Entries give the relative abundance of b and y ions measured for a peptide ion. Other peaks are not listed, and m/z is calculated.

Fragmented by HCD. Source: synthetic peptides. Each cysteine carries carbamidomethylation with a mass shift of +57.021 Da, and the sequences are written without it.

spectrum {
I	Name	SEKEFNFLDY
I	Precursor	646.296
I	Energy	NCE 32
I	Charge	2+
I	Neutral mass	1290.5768
#MZ,RelativeIntensity %,label
182.081,100.0,y1
217.082,17.0,b2
297.108,78.0,y2
410.192,9.0,y3
474.219,21.0,b4
621.288,13.0,b5
735.331,45.0,b6
882.399,38.0,b7
995.483,8.0,b8
1075.510,11.0,y8
1110.510,11.0,b9
}

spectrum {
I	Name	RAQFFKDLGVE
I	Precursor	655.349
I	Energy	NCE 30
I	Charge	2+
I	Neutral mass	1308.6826
#MZ,RelativeIntensity %,label
148.060,44.0,y1
247.129,34.0,y2
304.150,13.0,y3
356.204,30.0,b3
417.234,17.0,y4
447.235,88.0,b7^2+
503.272,43.0,b4
503.777,54.0,b8^2+
532.288,40.0,b9^2+
581.822,100.0,b10^2+
650.341,85.0,b5
660.356,22.0,y6
778.436,74.0,b6
807.425,21.0,y7
893.463,83.0,b7
1006.547,23.0,b8
1063.568,25.0,b9
}

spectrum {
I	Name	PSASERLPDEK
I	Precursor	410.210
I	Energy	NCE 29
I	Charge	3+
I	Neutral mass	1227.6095
#MZ,RelativeIntensity %,label
147.113,29.0,y1
185.092,17.0,b2
256.129,3.0,b3
276.155,60.0,y2
314.656,5.0,b6^2+
343.161,1.0,b4
371.198,7.0,b7^2+
391.182,3.0,y3
443.735,2.0,y7^2+
477.238,32.0,b9^2+
487.251,11.0,y8^2+
488.235,14.0,y4
522.770,31.0,y9^2+
541.759,1.0,b10^2+
566.286,100.0,y10^2+
601.319,4.0,y5
741.389,6.0,b7
757.420,3.0,y6
886.463,4.0,y7
953.469,3.0,b9
973.495,15.0,y8
1044.532,2.0,y9
}

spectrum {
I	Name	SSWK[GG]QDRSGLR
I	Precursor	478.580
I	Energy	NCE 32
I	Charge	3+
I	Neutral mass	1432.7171
#MZ,RelativeIntensity %,label
175.071,11.0,b2
175.119,7.0,y1
294.682,10.0,y5^2+
345.224,2.0,y3
352.196,8.0,y6^2+
416.225,39.0,y7^2+
432.257,5.0,y4
537.294,80.0,y8^2+
588.358,4.0,y5
630.334,100.0,y9^2+
673.850,25.0,y10^2+
}

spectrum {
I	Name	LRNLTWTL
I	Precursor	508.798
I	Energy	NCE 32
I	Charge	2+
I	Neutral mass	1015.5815
#MZ,RelativeIntensity %,label
132.102,57.0,y1
233.150,87.0,y2
270.192,6.0,b2
299.687,4.0,b5^2+
384.235,11.0,b3
392.727,4.0,b6^2+
419.229,3.0,y3
443.251,4.0,b7^2+
497.319,21.0,b4
598.367,81.0,b5
784.446,100.0,b6
885.494,37.0,b7
903.505,2.0,y7
}

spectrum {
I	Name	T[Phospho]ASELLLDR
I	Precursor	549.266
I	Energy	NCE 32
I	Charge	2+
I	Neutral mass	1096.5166
#MZ,RelativeIntensity %,label
175.119,34.0,y1
253.058,7.0,b2
290.146,24.0,y2
315.203,1.0,y5^2+
340.090,1.0,b3
403.230,55.0,y3
516.314,100.0,y4
629.398,91.0,y5
758.441,52.0,y6
845.473,32.0,y7
916.510,12.0,y8
}

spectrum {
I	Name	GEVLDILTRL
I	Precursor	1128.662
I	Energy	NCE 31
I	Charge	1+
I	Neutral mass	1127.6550
#MZ,RelativeIntensity %,label
286.140,11.0,b3
288.203,4.0,y2
389.251,3.0,y3
399.224,6.0,b4
502.335,21.0,y4
514.251,20.0,b5
615.419,100.0,y5
627.335,20.0,b6
730.446,6.0,y6
740.419,6.0,b7
843.530,2.0,y7
942.598,23.0,y8
997.568,16.0,b9
}

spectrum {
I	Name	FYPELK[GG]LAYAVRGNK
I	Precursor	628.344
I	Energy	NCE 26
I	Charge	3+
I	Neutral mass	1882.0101
#MZ,RelativeIntensity %,label
147.113,1.0,y1
311.139,8.0,b2
617.357,1.0,y10^2+
644.384,2.0,y6
673.899,3.0,y11^2+
738.420,3.0,y12^2+
786.946,100.0,y13^2+
807.447,2.0,y7
868.478,2.0,y14^2+
878.484,2.0,y8
991.568,1.0,y9
}

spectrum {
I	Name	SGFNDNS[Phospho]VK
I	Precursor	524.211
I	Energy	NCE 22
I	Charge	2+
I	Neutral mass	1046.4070
#MZ,RelativeIntensity %,label
145.061,15.0,b2
147.113,24.0,y1
246.181,6.0,y2
292.129,29.0,b3
406.172,10.0,b4
413.180,9.0,y3
452.184,83.0,y7^2+
480.695,23.0,y8^2+
521.199,9.0,b5
527.223,18.0,y4
642.249,36.0,y5
756.292,100.0,y6
903.361,23.0,y7
960.382,7.0,y8
}

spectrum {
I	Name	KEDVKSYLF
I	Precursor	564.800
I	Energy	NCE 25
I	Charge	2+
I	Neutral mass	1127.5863
#MZ,RelativeIntensity %,label
166.086,90.0,y1
258.145,12.5,b2
279.170,47.5,y2
373.172,22.5,b3
425.719,7.5,b7^2+
442.234,5.0,y3
472.240,40.0,b4
482.261,100.0,b8^2+
529.266,12.5,y4
600.335,37.5,b5
657.361,17.5,y5
687.367,12.5,b6
756.429,20.0,y6
850.430,40.0,b7
871.456,45.0,y7
963.515,40.0,b8
1000.499,72.5,y8
}